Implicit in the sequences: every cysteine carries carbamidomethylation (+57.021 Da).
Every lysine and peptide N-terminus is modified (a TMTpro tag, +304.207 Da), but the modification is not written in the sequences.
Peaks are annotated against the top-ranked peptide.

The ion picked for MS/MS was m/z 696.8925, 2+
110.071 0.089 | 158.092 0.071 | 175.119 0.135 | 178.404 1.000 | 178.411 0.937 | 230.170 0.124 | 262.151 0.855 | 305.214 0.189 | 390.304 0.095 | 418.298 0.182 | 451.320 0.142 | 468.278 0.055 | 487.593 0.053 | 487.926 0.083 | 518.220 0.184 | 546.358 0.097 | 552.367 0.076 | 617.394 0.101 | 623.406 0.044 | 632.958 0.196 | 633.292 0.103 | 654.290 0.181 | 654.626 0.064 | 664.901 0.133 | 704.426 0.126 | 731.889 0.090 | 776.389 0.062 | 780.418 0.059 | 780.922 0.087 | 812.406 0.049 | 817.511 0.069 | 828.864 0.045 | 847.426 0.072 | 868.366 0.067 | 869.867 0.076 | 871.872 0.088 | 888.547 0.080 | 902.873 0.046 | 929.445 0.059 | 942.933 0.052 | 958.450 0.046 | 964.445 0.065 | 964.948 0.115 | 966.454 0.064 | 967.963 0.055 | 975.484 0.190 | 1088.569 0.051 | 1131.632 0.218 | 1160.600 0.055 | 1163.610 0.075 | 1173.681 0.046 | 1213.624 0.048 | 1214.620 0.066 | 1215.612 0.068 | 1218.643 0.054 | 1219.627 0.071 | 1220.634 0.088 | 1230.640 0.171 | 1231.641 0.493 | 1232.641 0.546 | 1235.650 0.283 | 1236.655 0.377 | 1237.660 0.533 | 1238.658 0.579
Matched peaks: 175.119 is y1, 262.151 is y2, 776.389 is y7, 847.426 is y8, 975.484 is y9, 418.298 is b1, 546.358 is b2, 617.394 is b3, 704.426 is b4, 817.511 is b5, 888.547 is b6, 1131.632 is b8, 158.092 is y1-NH3, 958.450 is y9-NH3, 390.304 is a1, 305.214 is tag ion
Possible sequences: {"LQASLAQDSR": 0.99}
Modifications: only the fixed ones; Formula: C52[13C]7H102N16[15N]2O20; Monoisotopic mass: 1391.7693 Da; Precursor mass error: +0.8 ppm; Cleavages seen: 8 of 9; From protein: Phospholipid-transporting ATPase ID (ATP8B2, P98198); Residues: 635-644; Precursor neutral mass: 1391.770 Da; Order not fixed by the main ion series: Q7-D8

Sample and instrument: Material from Homo sapiens was analysed. Proteins were cut into peptides with trypsin. The mass spectrometer used was Orbitrap Fusion Lumos, with HCD as the fragmentation method.